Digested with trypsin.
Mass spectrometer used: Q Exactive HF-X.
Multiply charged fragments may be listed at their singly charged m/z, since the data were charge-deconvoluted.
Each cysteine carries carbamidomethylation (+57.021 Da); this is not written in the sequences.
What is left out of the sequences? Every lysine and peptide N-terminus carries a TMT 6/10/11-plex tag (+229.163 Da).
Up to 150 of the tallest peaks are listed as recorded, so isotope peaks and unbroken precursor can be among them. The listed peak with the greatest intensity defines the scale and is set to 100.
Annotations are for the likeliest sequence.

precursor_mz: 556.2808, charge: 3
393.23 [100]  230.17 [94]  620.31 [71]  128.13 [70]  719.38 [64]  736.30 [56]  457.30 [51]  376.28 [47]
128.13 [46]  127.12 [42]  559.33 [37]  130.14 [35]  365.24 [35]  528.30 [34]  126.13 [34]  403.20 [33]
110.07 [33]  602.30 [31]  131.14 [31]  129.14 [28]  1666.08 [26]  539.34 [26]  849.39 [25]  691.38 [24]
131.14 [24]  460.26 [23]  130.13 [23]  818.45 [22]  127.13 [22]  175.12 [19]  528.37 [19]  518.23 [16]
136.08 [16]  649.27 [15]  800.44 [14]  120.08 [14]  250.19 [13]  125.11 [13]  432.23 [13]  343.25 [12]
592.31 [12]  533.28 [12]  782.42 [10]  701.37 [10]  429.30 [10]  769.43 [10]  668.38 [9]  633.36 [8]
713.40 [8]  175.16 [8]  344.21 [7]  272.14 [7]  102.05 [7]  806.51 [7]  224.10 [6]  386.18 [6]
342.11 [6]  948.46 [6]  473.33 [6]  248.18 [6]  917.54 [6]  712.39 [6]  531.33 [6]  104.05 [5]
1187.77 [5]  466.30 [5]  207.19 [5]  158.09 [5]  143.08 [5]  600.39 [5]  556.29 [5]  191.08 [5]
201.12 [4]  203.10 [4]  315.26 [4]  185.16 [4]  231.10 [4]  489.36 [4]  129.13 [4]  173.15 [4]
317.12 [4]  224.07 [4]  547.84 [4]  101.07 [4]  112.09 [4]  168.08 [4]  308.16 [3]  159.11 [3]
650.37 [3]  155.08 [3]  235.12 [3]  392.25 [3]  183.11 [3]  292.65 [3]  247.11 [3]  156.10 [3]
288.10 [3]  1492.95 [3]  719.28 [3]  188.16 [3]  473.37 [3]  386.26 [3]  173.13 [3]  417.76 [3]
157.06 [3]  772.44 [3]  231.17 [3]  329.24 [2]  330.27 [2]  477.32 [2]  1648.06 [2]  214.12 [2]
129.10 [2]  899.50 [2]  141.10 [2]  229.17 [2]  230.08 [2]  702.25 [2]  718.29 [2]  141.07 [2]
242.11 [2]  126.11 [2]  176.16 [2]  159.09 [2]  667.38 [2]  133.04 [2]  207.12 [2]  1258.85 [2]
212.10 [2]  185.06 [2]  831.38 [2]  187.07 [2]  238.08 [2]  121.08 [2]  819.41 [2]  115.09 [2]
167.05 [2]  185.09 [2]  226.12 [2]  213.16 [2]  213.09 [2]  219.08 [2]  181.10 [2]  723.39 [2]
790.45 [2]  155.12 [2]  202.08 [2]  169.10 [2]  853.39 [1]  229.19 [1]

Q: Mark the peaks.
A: 175.12 [y1] | 403.20 [y3] | 518.23 [y4] | 649.27 [y5] | 736.30 [y6] | 849.39 [y7] | 948.46 [y8] | 432.23 [b2] | 533.28 [b3] | 620.31 [b4] | 719.38 [b5] | 818.45 [b6] | 158.09 [y1-NH3] | 272.14 [y2-NH3] | 386.18 [y3-NH3] | 718.29 [y6-H2O] | 719.28 [y6-NH3] | 831.38 [y7-H2O] | 602.30 [b4-H2O] | 701.37 [b5-H2O] | 800.44 [b6-H2O] | 592.31 [a4] | 691.38 [a5] | 790.45 [a6] | 104.05 [Imm-M] | 112.09 [Imm-R-NH3] | 230.17 [intact tag] | 126.13 [tag reporter] | 127.12 [tag reporter] | 127.13 [tag reporter] | 128.13 [tag reporter] | 128.13 [tag reporter] | 129.13 [tag reporter] | 129.14 [tag reporter] | 130.13 [tag reporter] | 130.14 [tag reporter] | 131.14 [tag reporter] | 131.14 [tag reporter] | 231.17 [intact tag isotope]

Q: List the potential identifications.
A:
#1 SDTSVVLSMDNNR, 99%

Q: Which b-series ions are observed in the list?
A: b2, b3, b4, b5 and b6.

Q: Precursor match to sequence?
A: Calculated m/z: 556.2804; error: +0.6 ppm.